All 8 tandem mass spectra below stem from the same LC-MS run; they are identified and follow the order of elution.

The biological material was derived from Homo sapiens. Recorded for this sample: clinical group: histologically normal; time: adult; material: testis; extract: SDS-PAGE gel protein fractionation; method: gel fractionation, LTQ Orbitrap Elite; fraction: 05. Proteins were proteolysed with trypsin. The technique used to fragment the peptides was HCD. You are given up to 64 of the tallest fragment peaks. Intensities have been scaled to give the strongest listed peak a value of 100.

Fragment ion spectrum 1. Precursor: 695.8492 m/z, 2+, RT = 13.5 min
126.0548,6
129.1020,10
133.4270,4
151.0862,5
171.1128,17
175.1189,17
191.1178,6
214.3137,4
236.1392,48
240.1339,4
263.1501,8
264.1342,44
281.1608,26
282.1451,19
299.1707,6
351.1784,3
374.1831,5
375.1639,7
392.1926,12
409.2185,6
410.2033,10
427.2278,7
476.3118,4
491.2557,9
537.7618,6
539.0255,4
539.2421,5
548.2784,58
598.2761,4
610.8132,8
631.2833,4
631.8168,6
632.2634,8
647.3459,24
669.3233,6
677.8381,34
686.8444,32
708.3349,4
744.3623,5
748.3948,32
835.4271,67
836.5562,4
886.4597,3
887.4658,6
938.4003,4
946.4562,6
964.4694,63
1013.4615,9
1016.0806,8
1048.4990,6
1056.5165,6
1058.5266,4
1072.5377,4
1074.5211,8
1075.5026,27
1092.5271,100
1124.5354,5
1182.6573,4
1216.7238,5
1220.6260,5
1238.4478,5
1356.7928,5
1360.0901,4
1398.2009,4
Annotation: 1092.5271 [y11]; 835.4271 [y9]; 964.4694 [y10]; 548.2784 [y6]; 748.3948 [y8]; 686.8444 [precursor-H2O 2+]; 1075.5026 [y11-NH3]; 281.1608 [b2-H2O]; 647.3459 [y7]; 282.1451 [b2-NH3]; 175.1189 [y1]; 410.2033 [b3-NH3]; 491.2557 [y5]; 610.8132 [y12 2+]; 1074.5211 [y11-H2O]; 427.2278 [b3]; 946.4562 [y10-H2O]; 409.2185 [b3-H2O]; 299.1707 [b2]; 537.7618 [y11-H2O 2+]; 539.2421 [b4-NH3]; 1220.6260 [y12]
Match: (+42.01)-QKQESTVGGGTTR - 99%
Elemental formula: C55H95N19O23
Precursor error: -0.7 ppm

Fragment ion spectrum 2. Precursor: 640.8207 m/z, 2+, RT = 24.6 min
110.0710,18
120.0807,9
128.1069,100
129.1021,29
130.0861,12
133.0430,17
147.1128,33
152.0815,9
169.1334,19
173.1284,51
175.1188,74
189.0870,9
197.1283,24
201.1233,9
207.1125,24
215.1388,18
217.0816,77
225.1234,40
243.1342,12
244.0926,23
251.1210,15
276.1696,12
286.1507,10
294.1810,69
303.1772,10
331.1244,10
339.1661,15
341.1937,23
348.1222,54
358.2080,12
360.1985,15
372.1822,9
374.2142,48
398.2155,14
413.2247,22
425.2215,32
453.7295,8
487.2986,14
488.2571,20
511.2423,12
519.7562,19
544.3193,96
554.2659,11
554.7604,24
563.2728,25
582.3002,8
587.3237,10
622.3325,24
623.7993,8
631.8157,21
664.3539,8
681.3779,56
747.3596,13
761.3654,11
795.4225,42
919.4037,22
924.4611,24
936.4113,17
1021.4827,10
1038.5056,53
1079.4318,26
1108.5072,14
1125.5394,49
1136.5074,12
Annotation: 128.1069 [a1]; 544.3193 [y5]; 175.1188 [y1]; 681.3779 [y6]; 1038.5056 [y9]; 1125.5394 [y10]; 374.2142 [y3]; 795.4225 [y7]; 225.1234 [b2-H2O]; 563.2728 [y10 2+]; 554.7604 [y10-NH3 2+]; 924.4611 [y8]; 244.0926 [int(NE)]; 341.1937 [y6 2+]; 631.8157 [precursor-H2O 2+]; 519.7562 [y9 2+]; 215.1388 [a2]; 110.0710 [imm(H)]; 339.1661 [b3-H2O]; 487.2986 [y4]; 398.2155 [y7 2+]; 1108.5072 [y10-NH3]; 243.1342 [b2]; 511.2423 [y9-NH3 2+]; 554.2659 [y10-H2O 2+]; 303.1772 [y2]; 331.1244 [int(SNE)]; 1021.4827 [y9-NH3]; 286.1507 [y2-NH3]; 453.7295 [y8-H2O 2+]; 664.3539 [y6-NH3]
Match: (+42.01)-LSNENHGIAQR - 99%
Elemental formula: C52H85N19O19
Precursor error: -0.1 ppm
Probably mixed in: SIC(+57.02)GDC(+57.02)VQGQR/2 at m/z 640.28, with 201.1233 [b2]; 360.1985 [y3]; 488.2571 [y4]; 587.3237 [y5]; 747.3596 [y6]; 919.4037 [y8]; 1079.4318 [y9]

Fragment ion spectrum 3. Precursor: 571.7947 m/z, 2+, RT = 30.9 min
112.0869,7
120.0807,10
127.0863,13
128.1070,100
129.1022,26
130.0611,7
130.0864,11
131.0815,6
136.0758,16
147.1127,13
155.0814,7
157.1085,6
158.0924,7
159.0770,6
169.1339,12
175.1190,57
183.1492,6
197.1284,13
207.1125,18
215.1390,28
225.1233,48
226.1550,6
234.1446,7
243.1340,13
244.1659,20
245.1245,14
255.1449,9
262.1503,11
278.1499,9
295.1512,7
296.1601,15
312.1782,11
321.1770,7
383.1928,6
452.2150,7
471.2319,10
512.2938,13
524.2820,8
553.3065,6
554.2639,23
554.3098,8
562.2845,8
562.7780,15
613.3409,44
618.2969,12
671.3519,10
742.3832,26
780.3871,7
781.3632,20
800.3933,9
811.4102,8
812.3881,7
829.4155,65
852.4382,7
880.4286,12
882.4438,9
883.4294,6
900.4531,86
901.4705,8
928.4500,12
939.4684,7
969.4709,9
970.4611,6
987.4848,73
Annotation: 128.1070 [a1]; 900.4531 [y8]; 987.4848 [y9]; 829.4155 [y7]; 175.1190 [y1]; 225.1233 [b2-H2O]; 613.3409 [y5]; 215.1390 [a2]; 742.3832 [y6]; 296.1601 [b3-H2O]; 512.2938 [y4]; 243.1340 [b2]; 312.1782 [y2]; 969.4709 [y9-H2O]; 882.4438 [y8-H2O]; 811.4102 [y7-H2O]; 158.0924 [y1-NH3]; 295.1512 [y2-NH3]; 812.3881 [y7-NH3]; 112.0869 [imm(R-NH3)]; 883.4294 [y8-NH3]; 157.1085 [y1-H2O]; 383.1928 [b4-H2O]; 131.0815 [int(SA-CO)]; 159.0770 [int(SA)]; 970.4611 [y9-NH3]
Match: (+42.01)-LSASETSLHR - 99%
Elemental formula: C47H79N15O18
Precursor error: +1.8 ppm

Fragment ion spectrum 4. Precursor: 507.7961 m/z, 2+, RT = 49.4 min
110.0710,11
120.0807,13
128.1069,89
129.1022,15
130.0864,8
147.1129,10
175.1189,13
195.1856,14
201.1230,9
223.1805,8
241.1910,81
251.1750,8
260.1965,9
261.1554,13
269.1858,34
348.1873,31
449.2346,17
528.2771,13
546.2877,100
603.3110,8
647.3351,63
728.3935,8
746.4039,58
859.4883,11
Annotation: 546.2877 [y6]; 128.1069 [a1]; 241.1910 [a2]; 647.3351 [y7]; 746.4039 [y8]; 269.1858 [b2]; 348.1873 [y4]; 449.2346 [y5]; 129.1022 [y1-H2O]; 261.1554 [y3]; 528.2771 [y6-H2O]; 859.4883 [y9]; 147.1129 [y1]; 201.1230 [int(VT)]; 728.3935 [y8-H2O]; 251.1750 [b2-H2O]; 130.0864 [y1-NH3]
Match: (+42.01)-LLVTPTSGGK - 99%
Elemental formula: C45H79N11O15
Precursor error: +1.9 ppm

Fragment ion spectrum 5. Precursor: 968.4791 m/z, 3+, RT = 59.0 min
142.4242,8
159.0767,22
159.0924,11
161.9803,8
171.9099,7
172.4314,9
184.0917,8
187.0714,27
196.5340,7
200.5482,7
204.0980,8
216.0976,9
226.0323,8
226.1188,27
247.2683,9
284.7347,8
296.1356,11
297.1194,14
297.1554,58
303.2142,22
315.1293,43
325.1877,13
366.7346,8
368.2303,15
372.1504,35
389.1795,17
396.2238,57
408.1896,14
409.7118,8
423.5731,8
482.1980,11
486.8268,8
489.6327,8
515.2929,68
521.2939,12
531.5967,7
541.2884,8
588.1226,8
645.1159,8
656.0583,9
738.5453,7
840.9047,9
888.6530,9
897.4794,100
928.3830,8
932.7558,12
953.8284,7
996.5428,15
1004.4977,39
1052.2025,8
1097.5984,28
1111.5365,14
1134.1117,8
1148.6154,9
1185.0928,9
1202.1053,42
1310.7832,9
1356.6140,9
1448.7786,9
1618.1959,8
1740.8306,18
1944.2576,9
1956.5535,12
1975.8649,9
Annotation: 897.4794 [y8]; 515.2929 [y4]; 297.1554 [int(PQA)]; 396.2238 [int(PQAV)]; 315.1293 [b3]; 1202.1053 [y23 2+]; 1004.4977 [y19 2+]; 372.1504 [b4]; 1097.5984 [y10]; 187.0714 [b2]; 226.1188 [int(QP)]; 303.2142 [y2]; 159.0767 [a2]; 1740.8306 [y16]; 996.5428 [y9]; 297.1194 [b3-H2O]; 325.1877 [int(PVAG)]; 482.1980 [b5-H2O]
Match: DAQGQPQAVPVAGDENEVTVPGLDPDRK with an M+1 precursor - 90%
Elemental formula: C122H196N36O46

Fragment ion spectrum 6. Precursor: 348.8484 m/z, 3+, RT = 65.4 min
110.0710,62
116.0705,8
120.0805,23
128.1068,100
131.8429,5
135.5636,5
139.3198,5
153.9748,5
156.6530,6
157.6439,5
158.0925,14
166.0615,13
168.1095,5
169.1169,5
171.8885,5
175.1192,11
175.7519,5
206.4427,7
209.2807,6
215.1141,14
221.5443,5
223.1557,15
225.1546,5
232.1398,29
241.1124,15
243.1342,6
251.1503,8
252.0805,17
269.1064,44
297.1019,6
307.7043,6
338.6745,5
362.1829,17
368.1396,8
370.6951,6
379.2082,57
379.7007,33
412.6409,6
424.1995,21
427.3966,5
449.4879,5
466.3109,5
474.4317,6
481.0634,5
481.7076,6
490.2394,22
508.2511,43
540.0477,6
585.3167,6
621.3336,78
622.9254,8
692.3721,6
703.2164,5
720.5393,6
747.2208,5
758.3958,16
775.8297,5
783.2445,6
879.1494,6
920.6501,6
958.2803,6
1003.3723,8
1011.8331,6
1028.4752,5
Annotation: 128.1068 [a1]; 621.3336 [y5]; 110.0710 [imm(H)]; 379.2082 [y3]; 269.1064 [int(MH)]; 508.2511 [y4]; 379.7007 [y6 2+]; 232.1398 [y2]; 120.0805 [imm(F)]; 490.2394 [y4-H2O]; 424.1995 [b3]; 362.1829 [y3-NH3]; 758.3958 [y6]; 241.1124 [int(MH-CO)]; 223.1557 [int(HL-CO)]; 158.0925 [y1-NH3]; 215.1141 [y2-NH3]; 175.1192 [y1]; 251.1503 [int(HL)]; 243.1342 [int(LE)]; 370.6951 [y6-H2O 2+]
Match: (+42.01)-LMHLEFGR - 99%
Elemental formula: C47H73N13O12S
Precursor error: +1.1 ppm

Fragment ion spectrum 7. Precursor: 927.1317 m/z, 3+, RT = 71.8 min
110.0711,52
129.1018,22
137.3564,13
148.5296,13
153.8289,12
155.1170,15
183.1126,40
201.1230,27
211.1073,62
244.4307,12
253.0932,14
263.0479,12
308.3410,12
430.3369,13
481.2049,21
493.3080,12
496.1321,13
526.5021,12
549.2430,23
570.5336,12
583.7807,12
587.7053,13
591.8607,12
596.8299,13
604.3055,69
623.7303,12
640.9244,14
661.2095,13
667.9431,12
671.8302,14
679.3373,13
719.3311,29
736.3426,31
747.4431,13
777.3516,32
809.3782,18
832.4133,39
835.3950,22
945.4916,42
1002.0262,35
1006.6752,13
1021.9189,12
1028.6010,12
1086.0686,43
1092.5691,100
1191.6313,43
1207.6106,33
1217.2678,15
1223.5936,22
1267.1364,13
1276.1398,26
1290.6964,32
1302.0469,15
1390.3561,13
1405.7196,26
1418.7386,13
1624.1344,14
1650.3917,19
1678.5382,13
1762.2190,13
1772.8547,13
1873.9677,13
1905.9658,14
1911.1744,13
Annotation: 1092.5691 [y10]; 604.3055 [y6]; 110.0711 [imm(H)]; 1086.0686 [y21 2+]; 1191.6313 [y11]; 945.4916 [y9]; 832.4133 [y8]; 1002.0262 [y19 2+]; 777.3516 [b8]; 1290.6964 [y12]; 736.3426 [b15-H2O 2+]; 719.3311 [y7]; 1405.7196 [y13]; 1905.9658 [y18]; 679.3373 [b14-NH3 2+]; 1267.1364 [y25-NH3 2+]
Match: (+43.01)-SVHNGAPAPVSGEKDVVFLLDGSEGVR - 90%
Elemental formula: C120H191N35O41
Precursor error: -7.3 ppm

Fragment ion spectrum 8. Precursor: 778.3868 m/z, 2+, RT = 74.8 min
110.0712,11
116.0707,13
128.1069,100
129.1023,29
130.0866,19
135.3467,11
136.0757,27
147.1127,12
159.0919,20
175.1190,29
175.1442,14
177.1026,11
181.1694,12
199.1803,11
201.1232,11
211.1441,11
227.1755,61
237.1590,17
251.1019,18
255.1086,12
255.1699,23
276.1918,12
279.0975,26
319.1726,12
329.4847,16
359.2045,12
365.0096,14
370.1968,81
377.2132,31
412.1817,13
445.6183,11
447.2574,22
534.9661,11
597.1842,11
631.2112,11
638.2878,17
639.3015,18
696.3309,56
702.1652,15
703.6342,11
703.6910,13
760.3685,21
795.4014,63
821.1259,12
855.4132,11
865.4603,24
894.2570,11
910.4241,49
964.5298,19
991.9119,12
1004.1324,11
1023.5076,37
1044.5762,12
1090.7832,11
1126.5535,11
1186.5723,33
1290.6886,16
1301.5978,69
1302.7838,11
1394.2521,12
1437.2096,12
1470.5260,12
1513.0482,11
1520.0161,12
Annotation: 128.1069 [a1]; 370.1968 [b3]; 1301.5978 [y11]; 795.4014 [y7]; 227.1755 [a2]; 696.3309 [y6]; 910.4241 [y8]; 1023.5076 [y9]; 1186.5723 [y10]; 377.2132 [y3]; 175.1190 [y1]; 136.0757 [imm(Y)]; 279.0975 [int(DY)]; 255.1699 [b2]; 251.1019 [int(DY-CO)]; 237.1590 [b2-H2O]; 359.2045 [y3-H2O]
Match: (+42.01)-LVDYLDVGFDTTR - 99%
Elemental formula: C70H106N16O24
Precursor error: +1.6 ppm